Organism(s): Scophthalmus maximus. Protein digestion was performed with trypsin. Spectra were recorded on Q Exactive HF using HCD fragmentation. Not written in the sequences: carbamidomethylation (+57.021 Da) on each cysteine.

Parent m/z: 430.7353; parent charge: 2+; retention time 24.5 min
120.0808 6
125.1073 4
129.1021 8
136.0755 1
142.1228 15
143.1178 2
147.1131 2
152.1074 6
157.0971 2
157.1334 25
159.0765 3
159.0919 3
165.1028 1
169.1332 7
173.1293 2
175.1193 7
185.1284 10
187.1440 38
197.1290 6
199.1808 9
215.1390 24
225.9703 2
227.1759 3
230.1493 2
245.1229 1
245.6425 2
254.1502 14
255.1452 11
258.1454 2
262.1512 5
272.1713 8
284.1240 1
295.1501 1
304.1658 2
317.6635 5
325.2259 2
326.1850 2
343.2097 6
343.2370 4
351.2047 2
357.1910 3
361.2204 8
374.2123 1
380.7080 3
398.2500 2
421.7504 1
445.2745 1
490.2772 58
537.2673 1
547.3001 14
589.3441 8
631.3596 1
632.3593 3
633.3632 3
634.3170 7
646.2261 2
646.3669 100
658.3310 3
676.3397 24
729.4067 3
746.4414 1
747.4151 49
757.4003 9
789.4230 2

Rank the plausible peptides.
1. ALEWVSR - 0.99

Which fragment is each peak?
a2 at 157.1334 | immonium W at 159.0919 | y1 at 175.1193 | b2 at 185.1284 | y2-NH3 at 245.1229 | y2 at 262.1512 | y3-H2O at 343.2097 | y3 at 361.2204 | y4 at 547.3001 | y5-H2O at 658.3310 | y5 at 676.3397 | y6 at 789.4230

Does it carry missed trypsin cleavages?
No missed cleavages.

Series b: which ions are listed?
b2.

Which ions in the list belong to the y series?
y1, y2, y3, y4, y5 and y6.